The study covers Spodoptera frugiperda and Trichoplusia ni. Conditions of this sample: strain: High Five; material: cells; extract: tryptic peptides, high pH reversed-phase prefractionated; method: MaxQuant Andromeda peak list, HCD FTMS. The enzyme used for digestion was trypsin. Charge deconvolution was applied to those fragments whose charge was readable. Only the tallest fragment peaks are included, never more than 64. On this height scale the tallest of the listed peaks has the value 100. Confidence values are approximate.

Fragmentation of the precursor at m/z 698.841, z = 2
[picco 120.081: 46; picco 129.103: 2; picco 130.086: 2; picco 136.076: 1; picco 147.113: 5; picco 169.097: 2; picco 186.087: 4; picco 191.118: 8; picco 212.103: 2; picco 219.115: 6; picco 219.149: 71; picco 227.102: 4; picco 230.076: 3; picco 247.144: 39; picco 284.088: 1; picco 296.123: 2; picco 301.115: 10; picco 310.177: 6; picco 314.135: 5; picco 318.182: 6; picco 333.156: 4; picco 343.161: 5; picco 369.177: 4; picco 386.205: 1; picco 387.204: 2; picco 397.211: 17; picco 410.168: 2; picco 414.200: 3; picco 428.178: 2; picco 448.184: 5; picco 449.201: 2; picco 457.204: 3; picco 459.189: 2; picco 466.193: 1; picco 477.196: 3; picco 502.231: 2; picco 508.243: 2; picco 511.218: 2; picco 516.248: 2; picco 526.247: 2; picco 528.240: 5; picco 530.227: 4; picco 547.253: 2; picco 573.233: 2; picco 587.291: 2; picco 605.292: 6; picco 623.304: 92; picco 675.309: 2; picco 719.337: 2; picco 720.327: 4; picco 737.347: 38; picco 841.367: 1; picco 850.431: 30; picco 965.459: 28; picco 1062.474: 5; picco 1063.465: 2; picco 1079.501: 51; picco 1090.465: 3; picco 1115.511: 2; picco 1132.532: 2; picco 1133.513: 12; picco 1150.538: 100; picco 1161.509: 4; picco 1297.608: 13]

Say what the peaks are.
1150.538: y10; 623.304: y5; 219.149: a2; 1079.501: y9; 120.081: imm(F); 247.144: b2; 737.347: y6; 850.431: y7; 965.459: y8; 397.211: y3; 1297.608: y11; 1133.513: y10-NH3; 301.115: internal AND; 191.118: internal FA-CO; 605.292: y5-H2O; 318.182: b3; 219.115: internal FA; 310.177: y2; 314.135: internal PES; 147.113: y1; 1062.474: y9-NH3; 343.161: internal NDL; 448.184: internal FAND; 720.327: y6-NH3; 530.227: b5-NH3; 186.087: internal AN; 369.177: y6(2+); 333.156: internal FAN; 227.102: internal PE; 414.200: internal ANDL; 477.196: internal PESY; 230.076: internal ND; 457.204: internal NDLN; 526.247: y4; 1132.532: y10-H2O; 296.123: internal PES-H2O; 129.103: y1-H2O; 547.253: b5; 719.337: y6-H2O; 428.178: internal NPES; 508.243: y4-H2O; 212.103: internal NP; 130.086: y1-NH3; 136.076: imm(Y)

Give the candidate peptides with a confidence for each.
VFANDLNPESYK, probability 99%

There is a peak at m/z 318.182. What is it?
m/z 318.182 is identified as b3, representing the first 3 residues (VFA), charge 1+.

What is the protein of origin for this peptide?
tRNA (guanine(37)-N1)-methyltransferase (LOC113507110, A0A7E5X005, Trichoplusia ni), residues 274 to 285 (other genes whose proteins hold it: 1).

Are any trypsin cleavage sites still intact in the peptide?
Missed cleavages: none.